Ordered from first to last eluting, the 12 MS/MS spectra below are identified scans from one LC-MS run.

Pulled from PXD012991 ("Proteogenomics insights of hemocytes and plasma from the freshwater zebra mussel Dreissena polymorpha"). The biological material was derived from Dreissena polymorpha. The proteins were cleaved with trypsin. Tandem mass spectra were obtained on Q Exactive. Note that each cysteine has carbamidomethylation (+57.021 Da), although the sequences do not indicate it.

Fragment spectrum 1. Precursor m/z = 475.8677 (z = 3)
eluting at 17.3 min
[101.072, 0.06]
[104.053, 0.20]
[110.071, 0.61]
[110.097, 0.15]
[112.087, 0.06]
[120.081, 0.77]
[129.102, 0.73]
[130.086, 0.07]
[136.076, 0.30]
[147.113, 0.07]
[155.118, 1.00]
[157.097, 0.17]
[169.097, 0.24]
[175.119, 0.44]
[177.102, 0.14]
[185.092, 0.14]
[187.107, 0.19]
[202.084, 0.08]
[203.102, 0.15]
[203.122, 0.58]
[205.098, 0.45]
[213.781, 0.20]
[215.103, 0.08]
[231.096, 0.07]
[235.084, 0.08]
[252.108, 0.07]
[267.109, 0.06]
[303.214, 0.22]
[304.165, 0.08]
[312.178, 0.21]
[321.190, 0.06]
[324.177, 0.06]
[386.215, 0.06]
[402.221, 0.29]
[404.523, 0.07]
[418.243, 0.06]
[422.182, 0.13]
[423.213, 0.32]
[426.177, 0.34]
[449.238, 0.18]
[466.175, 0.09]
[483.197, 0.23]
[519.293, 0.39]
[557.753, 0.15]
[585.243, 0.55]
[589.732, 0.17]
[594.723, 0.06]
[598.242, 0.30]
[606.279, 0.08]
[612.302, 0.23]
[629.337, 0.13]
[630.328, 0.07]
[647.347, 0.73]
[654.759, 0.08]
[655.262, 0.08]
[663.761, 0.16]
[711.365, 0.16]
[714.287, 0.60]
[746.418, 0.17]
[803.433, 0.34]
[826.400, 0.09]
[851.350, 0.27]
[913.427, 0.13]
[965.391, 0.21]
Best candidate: VMTENHEYCSR [99%]
Chemical formula: C57H88N18O21S2; Calculated mass: 1424.5813 Da; Mass error: -0.0 ppm; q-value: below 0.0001; Measured neutral mass: 1424.581 Da
Peak assignments: {"175.119": "y1 +R", "422.182": "y3 +CS", "585.243": "y4 +Y", "714.287": "y5 +E", "851.350": "y6 +H", "426.177": "y6++", "965.391": "y7 +N", "483.197": "y7++", "598.242": "y9++ +TE", "663.761": "y10++ +M", "589.732": "y9-NH3++", "654.759": "y10-H2O++", "203.122": "a2", "304.165": "a3", "104.053": "imm(M)", "110.071": "imm(H)", "112.087": "imm(R-NH3)", "136.076": "imm(Y)", "655.262": "y10-H2O++ isotope"}
Probably mixed in: FGVQTDRK, 2+, precursor 475.76. Ions: y1 147.113, b2 205.098, y2 303.214, y3 418.243, y5 647.347, y6 746.418, y7 803.433

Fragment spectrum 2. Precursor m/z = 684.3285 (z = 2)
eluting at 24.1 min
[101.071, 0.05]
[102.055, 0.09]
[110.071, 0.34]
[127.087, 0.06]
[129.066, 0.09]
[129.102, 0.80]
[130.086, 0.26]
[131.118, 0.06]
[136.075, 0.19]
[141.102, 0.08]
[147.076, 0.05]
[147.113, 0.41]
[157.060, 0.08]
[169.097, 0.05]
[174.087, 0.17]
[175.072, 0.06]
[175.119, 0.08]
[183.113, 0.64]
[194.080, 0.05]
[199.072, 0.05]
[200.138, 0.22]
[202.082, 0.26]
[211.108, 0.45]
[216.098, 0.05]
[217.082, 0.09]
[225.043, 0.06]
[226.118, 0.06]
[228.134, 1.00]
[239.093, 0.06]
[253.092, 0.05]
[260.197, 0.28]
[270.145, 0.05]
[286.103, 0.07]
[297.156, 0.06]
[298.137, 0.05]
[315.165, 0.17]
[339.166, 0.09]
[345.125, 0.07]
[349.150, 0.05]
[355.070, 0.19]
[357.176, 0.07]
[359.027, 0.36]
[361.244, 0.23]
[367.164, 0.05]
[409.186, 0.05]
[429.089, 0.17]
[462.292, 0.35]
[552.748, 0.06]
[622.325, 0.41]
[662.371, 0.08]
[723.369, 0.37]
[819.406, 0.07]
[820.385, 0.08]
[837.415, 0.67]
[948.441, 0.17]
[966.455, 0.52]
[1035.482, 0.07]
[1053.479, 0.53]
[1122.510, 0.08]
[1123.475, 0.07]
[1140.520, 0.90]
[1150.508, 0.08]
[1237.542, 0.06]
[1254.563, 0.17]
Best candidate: LNSSENTCTTLK [99%]
Chemical formula: C54H94N16O23S; Calculated mass: 1366.6398 Da; Mass error: +1.9 ppm; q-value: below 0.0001; Measured neutral mass: 1366.642 Da
Peak assignments: {"147.113": "y1 +K", "260.197": "y2 +L", "361.244": "y3 +T", "462.292": "y4 +T", "622.325": "y5 +C", "723.369": "y6 +T", "837.415": "y7 +N", "966.455": "y8 +E", "1053.479": "y9 +S", "1140.520": "y10 +S", "1254.563": "y11 +N", "228.134": "b2 +LN", "315.165": "b3 +S", "129.102": "y1-H2O", "130.086": "y1-NH3", "819.406": "y7-H2O", "820.385": "y7-NH3", "948.441": "y8-H2O", "1035.482": "y9-H2O", "1122.510": "y10-H2O", "1237.542": "y11-NH3", "211.108": "b2-NH3", "297.156": "b3-H2O", "298.137": "b3-NH3", "200.138": "a2", "147.076": "internal-SS-CO", "157.060": "internal-SS-H2O", "174.087": "internal-NS-CO", "175.072": "internal-SS", "199.072": "internal-SE-H2O", "202.082": "internal-NS", "216.098": "internal-NT", "217.082": "internal-SE", "102.055": "imm(E)"}

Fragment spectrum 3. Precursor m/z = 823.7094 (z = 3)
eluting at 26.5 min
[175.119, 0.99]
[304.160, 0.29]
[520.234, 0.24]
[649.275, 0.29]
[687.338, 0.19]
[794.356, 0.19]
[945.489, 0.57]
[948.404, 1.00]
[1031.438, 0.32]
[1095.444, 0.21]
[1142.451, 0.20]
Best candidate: KSVAETETVAETQM(ox)GNQESEER [90%]
Chemical formula: C97H161N29O44S; Calculated mass: 2468.0973 Da; Mass error: +3.7 ppm; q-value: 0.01; Measured neutral mass: 2468.106 Da
Peak assignments: {"175.119": "y1 +R", "304.160": "y2 +E", "520.234": "y4 +SE", "649.275": "y5 +E", "948.404": "y8 +GNQ", "1095.444": "y9 +M(ox)", "945.489": "b9", "1031.438": "y9-CH4SO"}

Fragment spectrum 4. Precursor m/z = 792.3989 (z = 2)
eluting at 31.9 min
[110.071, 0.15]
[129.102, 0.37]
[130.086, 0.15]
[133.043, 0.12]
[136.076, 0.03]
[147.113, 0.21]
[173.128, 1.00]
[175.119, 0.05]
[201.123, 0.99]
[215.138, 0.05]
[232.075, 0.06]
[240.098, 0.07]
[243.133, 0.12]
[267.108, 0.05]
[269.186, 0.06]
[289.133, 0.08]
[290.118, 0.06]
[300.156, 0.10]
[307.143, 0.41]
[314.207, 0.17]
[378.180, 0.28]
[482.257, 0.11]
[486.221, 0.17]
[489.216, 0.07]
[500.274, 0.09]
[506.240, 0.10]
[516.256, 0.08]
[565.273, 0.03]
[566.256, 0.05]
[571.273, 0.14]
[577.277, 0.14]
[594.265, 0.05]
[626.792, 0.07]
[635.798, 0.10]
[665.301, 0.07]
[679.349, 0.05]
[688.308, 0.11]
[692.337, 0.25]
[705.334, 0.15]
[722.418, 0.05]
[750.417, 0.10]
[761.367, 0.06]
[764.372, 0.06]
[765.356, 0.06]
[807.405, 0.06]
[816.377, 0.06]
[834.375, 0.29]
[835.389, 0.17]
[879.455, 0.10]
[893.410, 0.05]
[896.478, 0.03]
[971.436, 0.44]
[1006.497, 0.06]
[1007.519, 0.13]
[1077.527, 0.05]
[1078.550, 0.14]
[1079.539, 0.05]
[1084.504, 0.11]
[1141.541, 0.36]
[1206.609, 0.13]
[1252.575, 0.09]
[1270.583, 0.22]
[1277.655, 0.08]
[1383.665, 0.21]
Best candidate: TVIEGLHEQAQACK [99%]
Chemical formula: C66H110N20O23S; Calculated mass: 1582.7773 Da; Mass error: +3.7 ppm; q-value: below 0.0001; Measured neutral mass: 1582.783 Da
Peak assignments: {"147.113": "y1 +K", "307.143": "y2 +C", "378.180": "y3 +A", "506.240": "y4 +Q", "577.277": "y5 +A", "705.334": "y6 +Q", "834.375": "y7 +E", "971.436": "y8 +H", "486.221": "y8++", "1141.541": "y10 +GL", "571.273": "y10++", "1270.583": "y11 +E", "635.798": "y11++", "1383.665": "y12 +I", "692.337": "y12++", "201.123": "b2 +TV", "314.207": "b3 +I", "500.274": "b5 +EG", "750.417": "b7 +LH", "879.455": "b8 +E", "1007.519": "b9 +Q", "1078.550": "b10 +A", "1206.609": "b11 +Q", "1277.655": "b12 +A", "129.102": "y1-H2O", "130.086": "y1-NH3", "289.133": "y2-H2O", "290.118": "y2-NH3", "489.216": "y4-NH3", "688.308": "y6-NH3", "1252.575": "y11-H2O", "626.792": "y11-H2O++", "482.257": "b5-H2O", "173.128": "a2", "722.418": "a7", "215.138": "internal-IE-CO", "232.075": "internal-AC", "243.133": "internal-IE", "267.108": "internal-HE", "300.156": "internal-IEG", "110.071": "imm(H)", "133.043": "imm(C(cam))"}

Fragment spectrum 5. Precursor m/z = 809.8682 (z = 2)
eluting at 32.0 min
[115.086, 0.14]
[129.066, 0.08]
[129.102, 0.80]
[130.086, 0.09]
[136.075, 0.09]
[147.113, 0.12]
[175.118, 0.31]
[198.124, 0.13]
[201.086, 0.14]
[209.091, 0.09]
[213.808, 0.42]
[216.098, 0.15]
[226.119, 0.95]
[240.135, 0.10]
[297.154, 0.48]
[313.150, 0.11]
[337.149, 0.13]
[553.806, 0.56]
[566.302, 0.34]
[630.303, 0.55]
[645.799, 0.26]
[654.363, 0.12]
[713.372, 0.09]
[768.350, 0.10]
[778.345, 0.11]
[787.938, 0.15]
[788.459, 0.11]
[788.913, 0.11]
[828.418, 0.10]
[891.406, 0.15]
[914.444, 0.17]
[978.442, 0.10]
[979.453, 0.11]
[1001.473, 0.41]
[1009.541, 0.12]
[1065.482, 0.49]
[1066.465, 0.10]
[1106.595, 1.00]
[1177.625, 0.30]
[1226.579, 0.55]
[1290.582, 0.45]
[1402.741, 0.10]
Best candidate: AEQPQSSGGFPGGM(ox)PR [90%]
Chemical formula: C67H103N21O24S; Calculated mass: 1617.7206 Da; Mass error: +0.8 ppm; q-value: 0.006; Measured neutral mass: 1617.722 Da
Peak assignments: {"175.118": "y1 +R", "630.303": "y6", "891.406": "y9 +GGF", "978.442": "y10 +S", "1065.482": "y11 +S", "1290.582": "y13 +PQ", "645.799": "y13++", "201.086": "b2 +AE", "566.302": "y6-CH4SO", "713.372": "y7-CH4SO", "914.444": "y10-CH4SO", "1001.473": "y11-CH4SO", "979.453": "y10 isotope"}
Probably mixed in: SQPQAPPSSQPLPQR, 2+, precursor 809.42. Ions: b2 216.098, b3 313.150, y9 1009.541, y10 1106.595, y11 1177.625, y13 1402.741

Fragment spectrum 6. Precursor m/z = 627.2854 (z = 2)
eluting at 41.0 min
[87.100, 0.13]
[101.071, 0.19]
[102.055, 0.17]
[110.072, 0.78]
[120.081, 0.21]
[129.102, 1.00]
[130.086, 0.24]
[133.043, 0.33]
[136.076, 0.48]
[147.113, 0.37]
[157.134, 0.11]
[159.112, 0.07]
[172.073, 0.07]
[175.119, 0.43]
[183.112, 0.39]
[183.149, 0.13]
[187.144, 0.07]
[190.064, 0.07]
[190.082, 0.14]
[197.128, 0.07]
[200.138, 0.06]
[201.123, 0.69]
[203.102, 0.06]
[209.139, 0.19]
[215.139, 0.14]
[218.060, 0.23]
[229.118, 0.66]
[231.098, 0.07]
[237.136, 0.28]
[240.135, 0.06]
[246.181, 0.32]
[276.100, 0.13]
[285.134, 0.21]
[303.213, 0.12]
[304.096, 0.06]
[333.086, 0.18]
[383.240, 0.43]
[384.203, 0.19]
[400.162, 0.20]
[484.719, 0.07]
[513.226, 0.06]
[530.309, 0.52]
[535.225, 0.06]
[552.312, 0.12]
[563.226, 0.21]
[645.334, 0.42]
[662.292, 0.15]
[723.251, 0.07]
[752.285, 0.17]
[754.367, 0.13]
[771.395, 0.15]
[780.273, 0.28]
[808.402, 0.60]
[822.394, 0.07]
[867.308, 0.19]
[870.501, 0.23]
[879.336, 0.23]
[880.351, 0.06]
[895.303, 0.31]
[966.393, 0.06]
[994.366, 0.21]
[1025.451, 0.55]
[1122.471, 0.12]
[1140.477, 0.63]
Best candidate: IDGCYDFHVK [99%]
Chemical formula: C56H80N14O17S; Calculated mass: 1252.5547 Da; Mass error: +1.3 ppm; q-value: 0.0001; Measured neutral mass: 1252.556 Da
Peak assignments: {"147.113": "y1 +K", "246.181": "y2 +V", "383.240": "y3 +H", "530.309": "y4 +F", "645.334": "y5 +D", "808.402": "y6 +Y", "484.719": "y7++ +C", "1025.451": "y8 +G", "513.226": "y8++", "1140.477": "y9 +D", "229.118": "b2 +ID", "129.102": "y1-H2O", "130.086": "y1-NH3", "1122.471": "y9-H2O", "201.123": "a2", "190.064": "internal-GC-CO", "209.139": "internal-HV-CO", "218.060": "internal-GC", "237.136": "internal-HV", "285.134": "internal-FH", "333.086": "internal-DGC", "384.203": "internal-FHV", "400.162": "internal-DFH", "563.226": "internal-YDFH", "110.072": "imm(H)", "120.081": "imm(F)", "133.043": "imm(C(cam))", "136.076": "imm(Y)"}

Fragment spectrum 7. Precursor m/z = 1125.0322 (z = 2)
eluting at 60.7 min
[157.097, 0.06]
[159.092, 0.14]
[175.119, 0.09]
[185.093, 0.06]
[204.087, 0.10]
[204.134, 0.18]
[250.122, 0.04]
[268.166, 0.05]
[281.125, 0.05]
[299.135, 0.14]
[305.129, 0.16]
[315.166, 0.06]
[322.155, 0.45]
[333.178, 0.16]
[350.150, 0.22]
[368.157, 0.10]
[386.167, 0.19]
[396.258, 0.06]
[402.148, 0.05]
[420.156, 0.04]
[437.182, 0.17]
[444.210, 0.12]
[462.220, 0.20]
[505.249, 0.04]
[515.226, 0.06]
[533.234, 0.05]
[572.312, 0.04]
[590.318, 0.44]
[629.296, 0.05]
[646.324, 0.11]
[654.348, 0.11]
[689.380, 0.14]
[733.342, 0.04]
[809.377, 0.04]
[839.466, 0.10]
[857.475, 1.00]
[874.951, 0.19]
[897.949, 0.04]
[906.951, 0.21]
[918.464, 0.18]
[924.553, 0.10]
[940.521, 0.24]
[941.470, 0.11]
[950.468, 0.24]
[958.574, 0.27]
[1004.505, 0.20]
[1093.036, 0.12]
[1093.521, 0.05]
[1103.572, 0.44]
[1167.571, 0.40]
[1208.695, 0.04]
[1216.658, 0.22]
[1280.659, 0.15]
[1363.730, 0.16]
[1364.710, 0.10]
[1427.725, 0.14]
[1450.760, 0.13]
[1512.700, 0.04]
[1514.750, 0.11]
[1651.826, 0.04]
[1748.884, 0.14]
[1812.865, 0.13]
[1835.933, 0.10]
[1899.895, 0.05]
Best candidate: WYSPSNSFIYM(ox)PAVKEEGK [99%]
Chemical formula: C104H149N23O31S; Calculated mass: 2248.0511 Da; Mass error: -0.5 ppm; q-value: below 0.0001; Measured neutral mass: 2248.050 Da
Peak assignments: {"204.134": "y2 +GK", "333.178": "y3 +E", "462.220": "y4 +E", "590.318": "y5 +K", "689.380": "y6 +V", "857.475": "y8 +PA", "1004.505": "y9 +M(ox)", "1167.571": "y10 +Y", "1280.659": "y11 +I", "1427.725": "y12 +F", "1514.750": "y13 +S", "1812.865": "y16 +PSN", "906.951": "y16++", "1899.895": "y17 +S", "950.468": "y17++", "350.150": "b2 +WY", "437.182": "b3 +S", "315.166": "y3-H2O", "444.210": "y4-H2O", "572.312": "y5-H2O", "839.466": "y8-H2O", "1103.572": "y10-CH4SO", "1216.658": "y11-CH4SO", "1363.730": "y12-CH4SO", "1450.760": "y13-CH4SO", "1651.826": "y15-CH4SO", "1748.884": "y16-CH4SO", "874.951": "y16-CH4SO++", "897.949": "y16-H2O++", "918.464": "y17-CH4SO++", "941.470": "y17-H2O++", "322.155": "a2", "1093.036": "parent-CH4SO++", "157.097": "internal-SP-CO", "185.093": "internal-SP", "268.166": "internal-PAV", "281.125": "internal-PSN-H2O", "299.135": "internal-PSN", "386.167": "internal-SPSN", "396.258": "internal-PAVK", "533.234": "internal-PSNSF", "646.324": "internal-PSNSFI", "654.348": "internal-PAVKEE", "159.092": "imm(W)"}

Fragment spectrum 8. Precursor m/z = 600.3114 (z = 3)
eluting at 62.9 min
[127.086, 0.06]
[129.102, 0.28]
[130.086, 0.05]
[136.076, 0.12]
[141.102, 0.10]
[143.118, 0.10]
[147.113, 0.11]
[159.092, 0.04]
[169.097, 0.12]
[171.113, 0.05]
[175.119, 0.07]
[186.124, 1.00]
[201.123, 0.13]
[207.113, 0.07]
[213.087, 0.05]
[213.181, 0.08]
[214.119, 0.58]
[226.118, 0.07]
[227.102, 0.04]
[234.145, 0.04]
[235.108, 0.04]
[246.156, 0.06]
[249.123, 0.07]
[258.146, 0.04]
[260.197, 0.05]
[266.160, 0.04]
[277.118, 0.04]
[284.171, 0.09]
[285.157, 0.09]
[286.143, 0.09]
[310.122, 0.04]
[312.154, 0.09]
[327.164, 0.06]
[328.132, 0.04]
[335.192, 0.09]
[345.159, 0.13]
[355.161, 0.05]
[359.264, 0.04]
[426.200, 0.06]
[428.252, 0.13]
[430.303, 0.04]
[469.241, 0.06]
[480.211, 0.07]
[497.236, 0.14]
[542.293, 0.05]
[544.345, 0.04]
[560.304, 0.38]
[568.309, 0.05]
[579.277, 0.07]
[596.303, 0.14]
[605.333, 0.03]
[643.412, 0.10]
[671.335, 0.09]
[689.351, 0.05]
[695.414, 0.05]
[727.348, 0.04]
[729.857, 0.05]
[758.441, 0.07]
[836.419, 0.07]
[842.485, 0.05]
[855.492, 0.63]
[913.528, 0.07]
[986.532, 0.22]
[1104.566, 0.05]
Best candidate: GLKLTFDTSFEPQTSK [90%]
Chemical formula: C81H127N19O27; Calculated mass: 1797.9149 Da; Mass error: -1.4 ppm; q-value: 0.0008; Measured neutral mass: 1797.912 Da
Peak assignments: {"147.113": "y1 +K", "234.145": "y2 +S", "335.192": "y3 +T", "560.304": "y5 +PQ", "689.351": "y6 +E", "836.419": "y7 +F", "171.113": "b2 +GL", "129.102": "y1-H2O", "130.086": "y1-NH3", "159.092": "y3-H2O++", "542.293": "y5-H2O", "671.335": "y6-H2O", "141.102": "b3-H2O++", "143.118": "a2"}
Probably mixed in: NVMPDVNAVLK, 2+, precursor 600.33. Ions: b2 214.119, y2 260.197, b3 345.159, y3 359.264, y4 430.303, y5 544.345, y6 643.412, y7 758.441, y8 855.492, y9 986.532

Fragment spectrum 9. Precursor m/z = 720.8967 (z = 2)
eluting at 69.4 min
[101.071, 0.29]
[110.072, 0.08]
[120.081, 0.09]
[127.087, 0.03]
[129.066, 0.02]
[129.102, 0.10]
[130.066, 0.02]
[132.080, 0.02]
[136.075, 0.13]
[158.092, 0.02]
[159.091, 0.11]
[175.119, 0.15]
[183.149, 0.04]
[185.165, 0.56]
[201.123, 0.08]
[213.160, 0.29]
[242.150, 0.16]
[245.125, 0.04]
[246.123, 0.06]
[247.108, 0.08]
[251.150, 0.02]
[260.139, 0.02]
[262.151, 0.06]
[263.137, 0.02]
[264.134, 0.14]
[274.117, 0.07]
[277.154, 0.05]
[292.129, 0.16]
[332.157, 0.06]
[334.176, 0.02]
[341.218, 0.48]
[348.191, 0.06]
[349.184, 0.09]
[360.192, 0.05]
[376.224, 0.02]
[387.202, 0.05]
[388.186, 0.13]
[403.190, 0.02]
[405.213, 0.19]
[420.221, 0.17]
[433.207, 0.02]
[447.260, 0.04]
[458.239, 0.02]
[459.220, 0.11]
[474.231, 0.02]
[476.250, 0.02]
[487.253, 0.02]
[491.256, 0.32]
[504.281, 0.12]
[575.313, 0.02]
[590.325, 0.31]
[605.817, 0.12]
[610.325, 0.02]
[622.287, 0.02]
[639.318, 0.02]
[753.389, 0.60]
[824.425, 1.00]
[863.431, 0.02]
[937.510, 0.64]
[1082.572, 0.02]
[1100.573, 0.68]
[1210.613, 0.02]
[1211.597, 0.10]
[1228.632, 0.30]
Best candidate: VIQYLAYVAASSR [99%]
Chemical formula: C66H105N17O19; Calculated mass: 1439.7773 Da; Mass error: +1.1 ppm; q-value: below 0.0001; Measured neutral mass: 1439.779 Da
Peak assignments: {"175.119": "y1 +R", "262.151": "y2 +S", "349.184": "y3 +S", "420.221": "y4 +A", "491.256": "y5 +A", "590.325": "y6 +V", "753.389": "y7 +Y", "824.425": "y8 +A", "937.510": "y9 +L", "1100.573": "y10 +Y", "1228.632": "y11 +Q", "213.160": "b2 +VI", "341.218": "b3 +Q", "504.281": "b4 +Y", "158.092": "y1-NH3", "245.125": "y2-NH3", "332.157": "y3-NH3", "403.190": "y4-NH3", "474.231": "y5-NH3", "1082.572": "y10-H2O", "1210.613": "y11-H2O", "1211.597": "y11-NH3", "605.817": "y11-H2O++", "487.253": "b4-NH3", "185.165": "a2", "242.150": "internal-IQ", "263.137": "internal-YV", "264.134": "internal-QY-CO", "277.154": "internal-YL", "292.129": "internal-QY", "334.176": "internal-AYV", "348.191": "internal-YLA", "405.213": "internal-IQY", "447.260": "internal-LAYV", "476.250": "internal-QYLA", "101.071": "imm(Q)", "136.075": "imm(Y)"}

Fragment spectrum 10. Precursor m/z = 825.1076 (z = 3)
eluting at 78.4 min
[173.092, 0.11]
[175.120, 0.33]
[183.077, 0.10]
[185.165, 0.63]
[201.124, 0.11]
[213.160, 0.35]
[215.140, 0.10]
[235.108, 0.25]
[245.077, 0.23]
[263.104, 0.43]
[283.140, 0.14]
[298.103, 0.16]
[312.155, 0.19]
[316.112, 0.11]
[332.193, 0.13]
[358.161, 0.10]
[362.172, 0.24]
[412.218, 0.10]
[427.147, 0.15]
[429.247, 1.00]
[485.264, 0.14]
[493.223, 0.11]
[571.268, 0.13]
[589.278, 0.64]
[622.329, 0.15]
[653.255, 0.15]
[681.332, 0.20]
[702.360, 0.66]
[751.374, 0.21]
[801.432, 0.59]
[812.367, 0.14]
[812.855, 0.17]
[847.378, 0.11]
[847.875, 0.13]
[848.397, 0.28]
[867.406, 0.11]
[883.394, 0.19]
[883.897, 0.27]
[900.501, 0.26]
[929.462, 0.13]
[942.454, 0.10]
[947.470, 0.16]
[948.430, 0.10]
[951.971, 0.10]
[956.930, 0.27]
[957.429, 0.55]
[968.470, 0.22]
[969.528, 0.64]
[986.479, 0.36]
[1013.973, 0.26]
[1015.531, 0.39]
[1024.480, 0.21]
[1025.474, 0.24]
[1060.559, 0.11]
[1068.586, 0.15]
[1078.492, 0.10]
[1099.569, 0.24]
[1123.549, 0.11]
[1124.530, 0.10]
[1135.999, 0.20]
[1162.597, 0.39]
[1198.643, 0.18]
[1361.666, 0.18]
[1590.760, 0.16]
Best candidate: IVPDKALSDTTGIFDVVICPGGAK [90%]
Chemical formula: C110H181N27O35S; Calculated mass: 2472.2934 Da; Mass error: +3.1 ppm; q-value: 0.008; Measured neutral mass: 2472.301 Da
Peak assignments: {"332.193": "y4", "429.247": "y5 +P", "589.278": "y6 +C", "702.360": "y7 +I", "801.432": "y8 +V", "900.501": "y9 +V", "1015.531": "y10 +D", "1162.597": "y11 +F", "213.160": "b2 +IV", "1198.643": "b12", "201.124": "y2-NH3", "412.218": "y5-NH3", "185.165": "a2", "283.140": "internal-PGGA", "312.155": "internal-VPD", "362.172": "internal-FDV"}

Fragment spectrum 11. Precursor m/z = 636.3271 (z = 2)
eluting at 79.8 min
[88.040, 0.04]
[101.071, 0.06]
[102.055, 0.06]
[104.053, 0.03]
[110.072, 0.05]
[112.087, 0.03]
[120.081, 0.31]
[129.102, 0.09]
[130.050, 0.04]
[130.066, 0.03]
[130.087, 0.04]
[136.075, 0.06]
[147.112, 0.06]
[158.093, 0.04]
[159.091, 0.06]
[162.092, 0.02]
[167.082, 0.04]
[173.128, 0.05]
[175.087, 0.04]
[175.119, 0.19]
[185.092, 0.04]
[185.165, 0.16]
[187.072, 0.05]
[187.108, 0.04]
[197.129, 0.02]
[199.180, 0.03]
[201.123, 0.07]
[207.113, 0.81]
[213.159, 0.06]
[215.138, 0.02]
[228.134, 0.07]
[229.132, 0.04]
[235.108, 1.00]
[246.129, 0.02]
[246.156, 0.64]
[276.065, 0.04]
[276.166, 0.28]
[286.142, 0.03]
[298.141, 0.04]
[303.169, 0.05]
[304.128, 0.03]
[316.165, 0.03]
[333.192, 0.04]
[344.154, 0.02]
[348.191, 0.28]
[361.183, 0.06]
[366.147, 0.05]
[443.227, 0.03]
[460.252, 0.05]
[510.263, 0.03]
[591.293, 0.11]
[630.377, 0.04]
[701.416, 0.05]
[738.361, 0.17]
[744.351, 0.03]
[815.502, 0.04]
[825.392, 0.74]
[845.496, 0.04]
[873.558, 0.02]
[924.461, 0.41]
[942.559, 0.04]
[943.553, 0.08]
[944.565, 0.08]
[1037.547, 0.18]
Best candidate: SFLVSFMVDAR [99%]
Chemical formula: C58H90N14O16S; Calculated mass: 1270.6380 Da; Mass error: +1.3 ppm; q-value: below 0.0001; Measured neutral mass: 1270.640 Da
Peak assignments: {"175.119": "y1 +R", "246.156": "y2 +A", "361.183": "y3 +D", "460.252": "y4 +V", "591.293": "y5 +M", "738.361": "y6 +F", "825.392": "y7 +S", "924.461": "y8 +V", "1037.547": "y9 +L", "235.108": "b2 +SF", "348.191": "b3 +L", "158.093": "y1-NH3", "229.132": "y2-NH3", "344.154": "y3-NH3", "443.227": "y4-NH3", "207.113": "a2", "185.165": "internal-LV-CO", "187.072": "internal-DA", "187.108": "internal-VS", "213.159": "internal-LV", "286.142": "internal-VDA", "366.147": "internal-SFM", "88.040": "imm(D)", "104.053": "imm(M)", "112.087": "imm(R-NH3)", "120.081": "imm(F)"}

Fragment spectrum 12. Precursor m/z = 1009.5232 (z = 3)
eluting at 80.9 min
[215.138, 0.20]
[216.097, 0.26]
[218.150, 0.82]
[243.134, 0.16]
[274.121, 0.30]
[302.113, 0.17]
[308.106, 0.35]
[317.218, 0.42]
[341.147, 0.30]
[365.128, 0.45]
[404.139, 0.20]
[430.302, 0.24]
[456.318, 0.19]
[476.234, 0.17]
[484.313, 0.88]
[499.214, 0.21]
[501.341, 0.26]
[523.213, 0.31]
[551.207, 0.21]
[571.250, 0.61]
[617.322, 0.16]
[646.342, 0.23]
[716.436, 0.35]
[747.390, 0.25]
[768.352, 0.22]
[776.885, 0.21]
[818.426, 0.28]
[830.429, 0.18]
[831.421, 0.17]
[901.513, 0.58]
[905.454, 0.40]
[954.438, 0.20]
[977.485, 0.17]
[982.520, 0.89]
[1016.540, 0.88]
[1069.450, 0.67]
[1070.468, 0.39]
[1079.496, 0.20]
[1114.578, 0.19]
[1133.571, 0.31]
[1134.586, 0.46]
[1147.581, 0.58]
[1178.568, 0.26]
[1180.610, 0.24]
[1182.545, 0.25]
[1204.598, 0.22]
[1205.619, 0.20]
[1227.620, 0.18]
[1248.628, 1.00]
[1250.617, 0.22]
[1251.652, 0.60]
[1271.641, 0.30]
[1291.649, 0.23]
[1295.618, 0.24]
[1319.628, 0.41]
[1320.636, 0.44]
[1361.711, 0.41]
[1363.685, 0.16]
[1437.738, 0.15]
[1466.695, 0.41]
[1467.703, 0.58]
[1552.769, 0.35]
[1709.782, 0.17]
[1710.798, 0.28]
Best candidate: KLEIPGADSAPTAWDIITMDGQSQALVAK [99%]
Chemical formula: C133H216N34O44S; Calculated mass: 3025.5430 Da; Mass error: +1.6 ppm; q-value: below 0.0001; Measured neutral mass: 3025.548 Da
Peak assignments: {"218.150": "y2 +AK", "317.218": "y3 +V", "430.302": "y4 +L", "501.341": "y5 +A", "716.436": "y7 +SQ", "901.513": "y9 +GQ", "1016.540": "y10 +D", "1147.581": "y11 +M", "1248.628": "y12 +T", "1361.711": "y13 +I", "484.313": "b4", "982.520": "b10", "1180.610": "b12 +PT", "1251.652": "b13 +A", "1437.738": "b14 +W", "1552.769": "b15 +D", "776.885": "b15++", "617.322": "b13-H2O++", "456.318": "a4", "215.138": "internal-IT", "216.097": "internal-QS", "243.134": "internal-LE", "274.121": "internal-WD-CO", "302.113": "internal-WD", "341.147": "internal-PGAD", "499.214": "internal-PGADSA", "571.250": "internal-PTAWD"}
Probably mixed in: FCGWFDADLSATGLEEAK, 2+, precursor 1008.95. Ions: b2 308.106, b3 365.128, y4 476.234, b4 551.207, y6 646.342, y7 747.390, y8 818.426, y9 905.454, y11 1133.571, y13 1319.628, y14 1466.695